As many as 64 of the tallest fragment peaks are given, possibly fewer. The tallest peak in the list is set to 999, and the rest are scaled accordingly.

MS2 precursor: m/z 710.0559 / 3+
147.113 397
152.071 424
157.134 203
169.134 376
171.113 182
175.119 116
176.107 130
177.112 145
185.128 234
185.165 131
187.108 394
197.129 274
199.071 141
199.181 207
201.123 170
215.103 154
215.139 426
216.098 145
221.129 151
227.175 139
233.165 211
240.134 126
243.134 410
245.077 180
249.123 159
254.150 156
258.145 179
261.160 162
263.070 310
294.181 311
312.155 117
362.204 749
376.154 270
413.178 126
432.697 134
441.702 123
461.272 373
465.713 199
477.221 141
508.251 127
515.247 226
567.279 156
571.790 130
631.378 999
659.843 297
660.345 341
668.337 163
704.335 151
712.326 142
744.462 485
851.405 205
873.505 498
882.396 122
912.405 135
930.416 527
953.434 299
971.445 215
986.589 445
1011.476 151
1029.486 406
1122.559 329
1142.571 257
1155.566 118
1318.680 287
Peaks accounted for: {"y1 +K": 147.113, "y3 +SQ": 362.204, "y4 +V": 461.272, "y6 +GL": 631.378, "y7 +L": 744.462, "y8 +E": 873.505, "y9 +L": 986.589, "b8": 930.416, "b8²⁺": 465.713, "b9 +V": 1029.486, "b9²⁺": 515.247, "b10 +L": 1142.571, "b10²⁺": 571.790, "y2-NH3": 258.145, "b2-H2O": 199.071, "b6-H2O": 668.337, "b8-H2O": 912.405, "b9-H2O": 1011.476}
Peptide: ESNKNIEDVLLELGLVSQK
Probability: 99%
Not ruled out: nothing close
Modifications: none
Molecular formula: C92H158N24O33
Precursor mass error: +1.7 ppm
Share of listed intensity explained: 40%
Bonds covered: 9 of 18
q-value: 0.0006
Protein match: Type II secretion system protein E (Cthe_1107, A3DEG0)
Position in protein: 33-51
Neutral mass: 2127.146 Da

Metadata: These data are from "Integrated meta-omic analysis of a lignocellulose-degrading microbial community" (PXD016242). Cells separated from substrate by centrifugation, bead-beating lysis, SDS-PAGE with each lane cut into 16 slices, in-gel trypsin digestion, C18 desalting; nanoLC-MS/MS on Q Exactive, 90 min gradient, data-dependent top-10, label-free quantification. Experimental condition: organism: SEM1b microbial consortium (Ruminiclostridium thermocellum, Coprothermobacter proteolyticus, Methanothermobacter thermautotrophicus and others); material: cells from culture; medium: spruce cellulose medium; time: 23 h. Enzymatic digestion was performed using trypsin. Measured on Q Exactive (HCD).